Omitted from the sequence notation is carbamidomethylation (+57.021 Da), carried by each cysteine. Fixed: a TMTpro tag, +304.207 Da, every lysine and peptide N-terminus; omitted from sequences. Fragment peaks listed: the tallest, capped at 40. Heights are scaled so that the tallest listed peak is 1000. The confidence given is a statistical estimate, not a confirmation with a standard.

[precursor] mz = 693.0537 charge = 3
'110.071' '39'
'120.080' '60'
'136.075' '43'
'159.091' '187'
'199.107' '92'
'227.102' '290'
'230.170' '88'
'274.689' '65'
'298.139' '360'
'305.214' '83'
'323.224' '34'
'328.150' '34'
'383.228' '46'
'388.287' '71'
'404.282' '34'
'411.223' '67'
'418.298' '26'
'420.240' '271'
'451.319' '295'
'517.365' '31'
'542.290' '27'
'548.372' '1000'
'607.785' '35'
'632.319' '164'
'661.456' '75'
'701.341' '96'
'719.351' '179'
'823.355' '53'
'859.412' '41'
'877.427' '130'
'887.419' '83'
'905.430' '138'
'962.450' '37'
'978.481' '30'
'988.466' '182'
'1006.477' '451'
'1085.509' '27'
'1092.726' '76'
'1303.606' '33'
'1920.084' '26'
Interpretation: DPDSWTPEALIPK [99%]
Modified residues: only the fixed ones | Chemical formula: C83[13C]14H151N17[15N]4O28 | Theoretical neutral mass: 2076.1389 Da | Intensity explained: 82% | Bond coverage: 9 of 12 | Species: Mus musculus | Measured neutral mass: 2076.139 Da | Order taken from the database: P2-D3, P7-A9
Fragment assignments:
'110.071' '39' = ?
'120.080' '60' = ?
'136.075' '43' = ?
'159.091' '187' = immonium W
'199.107' '92' = int(TP)
'227.102' '290' = int(PE)
'230.170' '88' = ?
'274.689' '65' = y2++
'298.139' '360' = int(PEA)
'305.214' '83' = cleaved tag
'323.224' '34' = ?
'328.150' '34' = int(TPE)
'383.228' '46' = ?
'388.287' '71' = ?
'404.282' '34' = ?
'411.223' '67' = int(PEAL)
'418.298' '26' = ?
'420.240' '271' = b1
'451.319' '295' = y1
'517.365' '31' = ?
'542.290' '27' = ?
'548.372' '1000' = y2
'607.785' '35' = ?
'632.319' '164' = b3
'661.456' '75' = y3
'701.341' '96' = b4-H2O
'719.351' '179' = b4
'823.355' '53' = ?
'859.412' '41' = ?
'877.427' '130' = ?
'887.419' '83' = b5-H2O
'905.430' '138' = b5
'962.450' '37' = ?
'978.481' '30' = a6
'988.466' '182' = b6-H2O
'1006.477' '451' = b6
'1085.509' '27' = b7-H2O
'1092.726' '76' = ?
'1303.606' '33' = b9
'1920.084' '26' = ?

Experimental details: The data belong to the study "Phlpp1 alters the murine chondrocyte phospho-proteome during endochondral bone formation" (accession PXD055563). Sample source (organism): Mus musculus. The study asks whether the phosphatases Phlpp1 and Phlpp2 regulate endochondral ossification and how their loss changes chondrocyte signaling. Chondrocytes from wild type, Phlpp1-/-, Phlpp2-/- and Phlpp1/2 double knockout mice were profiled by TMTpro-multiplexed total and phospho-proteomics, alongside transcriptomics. Sample details: material: chondrocytes; extract: total protein (unenriched); fraction: 03. The proteins were cleaved with trypsin. Instrument of acquisition: Orbitrap Fusion Lumos.